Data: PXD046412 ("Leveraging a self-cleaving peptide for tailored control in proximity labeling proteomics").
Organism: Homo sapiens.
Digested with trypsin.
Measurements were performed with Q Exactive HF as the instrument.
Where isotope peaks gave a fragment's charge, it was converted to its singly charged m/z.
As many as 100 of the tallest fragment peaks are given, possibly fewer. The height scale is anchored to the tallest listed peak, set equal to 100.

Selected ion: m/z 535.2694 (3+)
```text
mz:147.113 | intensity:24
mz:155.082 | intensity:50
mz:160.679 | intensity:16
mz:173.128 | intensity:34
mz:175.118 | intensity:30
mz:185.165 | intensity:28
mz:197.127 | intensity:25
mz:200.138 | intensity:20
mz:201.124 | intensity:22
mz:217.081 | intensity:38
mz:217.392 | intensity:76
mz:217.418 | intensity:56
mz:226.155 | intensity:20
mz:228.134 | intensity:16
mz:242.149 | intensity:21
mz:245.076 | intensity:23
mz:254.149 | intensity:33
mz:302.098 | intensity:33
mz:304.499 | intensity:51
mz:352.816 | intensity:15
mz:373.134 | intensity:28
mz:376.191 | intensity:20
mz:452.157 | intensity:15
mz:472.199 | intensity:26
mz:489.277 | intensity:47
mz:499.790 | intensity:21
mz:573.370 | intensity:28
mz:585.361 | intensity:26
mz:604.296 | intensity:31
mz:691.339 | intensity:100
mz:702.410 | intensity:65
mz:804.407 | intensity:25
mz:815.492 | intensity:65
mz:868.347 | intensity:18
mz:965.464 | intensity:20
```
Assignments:
y1 175.118
a2 217.081
internal-GAV 228.134
b2 245.076
b3 302.098
b4 373.134
y3 376.191
b5 472.199
y4 489.277
y5 604.296
y6 691.339
y7 804.407
Candidates, best first:
1. DEGAVISQISDISNR: 0.99
Molecular formula: C65H110N20O27 | Intensity explained: 36% | Protein match: Transforming acidic coiled-coil-containing protein 1 (TACC1, O75410)